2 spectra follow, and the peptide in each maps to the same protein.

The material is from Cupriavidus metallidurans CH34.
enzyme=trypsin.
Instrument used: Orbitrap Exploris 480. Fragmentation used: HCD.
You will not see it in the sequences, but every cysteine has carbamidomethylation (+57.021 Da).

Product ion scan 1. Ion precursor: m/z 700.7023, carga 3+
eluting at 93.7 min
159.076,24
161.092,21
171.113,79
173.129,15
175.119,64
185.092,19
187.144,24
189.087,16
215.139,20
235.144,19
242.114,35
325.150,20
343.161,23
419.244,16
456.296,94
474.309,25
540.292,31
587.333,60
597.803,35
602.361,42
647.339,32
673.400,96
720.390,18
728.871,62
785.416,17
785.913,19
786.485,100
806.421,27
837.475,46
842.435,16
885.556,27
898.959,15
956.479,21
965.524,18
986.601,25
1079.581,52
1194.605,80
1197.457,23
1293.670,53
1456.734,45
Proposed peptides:
1. AVTGTTLYVDGGQHLMPLAR [secure, 99%]
Interpreted peaks:
- 175.119: y1
- 456.296: y4
- 587.333: y5
- 837.475: y7
- 419.244: y7 2+
- 965.524: y8
- 1079.581: y10
- 540.292: y10 2+
- 1194.605: y11
- 597.803: y11 2+
- 1293.670: y12
- 647.339: y12 2+
- 1456.734: y13
- 728.871: y13 2+
- 785.416: y14 2+
- 171.113: b2
- 159.076: int(TG)
- 187.144: int(TL-CO)
- 215.139: int(TL)
- 785.913: y14 2+ isotope

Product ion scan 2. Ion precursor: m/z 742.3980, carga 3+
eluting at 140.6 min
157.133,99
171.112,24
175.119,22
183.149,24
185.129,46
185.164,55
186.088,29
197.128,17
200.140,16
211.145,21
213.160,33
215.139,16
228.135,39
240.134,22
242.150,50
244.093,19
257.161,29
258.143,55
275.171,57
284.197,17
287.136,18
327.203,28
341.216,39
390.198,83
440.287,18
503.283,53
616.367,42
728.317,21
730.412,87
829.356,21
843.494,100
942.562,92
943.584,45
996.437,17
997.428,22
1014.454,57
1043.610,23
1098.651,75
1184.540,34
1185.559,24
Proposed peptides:
1. ALGADGNETGQLGVVINLLDQK [secure, 99%]
Interpreted peaks:
- 275.171: y2
- 390.198: y3
- 503.283: y4
- 616.367: y5
- 730.412: y6
- 843.494: y7
- 942.562: y8
- 1098.651: y10
- 185.129: b2
- 242.150: b3
- 728.317: b8
- 1014.454: b11
- 257.161: y2-H2O
- 258.143: y2-NH3
- 996.437: b11-H2O
- 997.428: b11-NH3
- 157.133: a2
- 171.112: int(LG)
- 185.164: int(VI-CO)
- 186.088: int(GQ)
- 200.140: int(IN-CO)
- 213.160: int(VI)
- 228.135: int(IN)
- 244.093: int(NE)
- 287.136: int(TGQ)
- 327.203: int(VIN)
- 341.216: int(INL)
- 440.287: int(VINL)

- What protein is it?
  Short chain dehydrogenase/reductase SDR, oxidoreductase protein (Rmet_0182, Q1LS08).

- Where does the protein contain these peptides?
  ALGADGNETGQLGVVINLLDQK (135-156), AVTGTTLYVDGGQHLMPLAR (240-259).

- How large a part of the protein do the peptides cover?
  The covered part amounts to 42 of 266 residues (16%).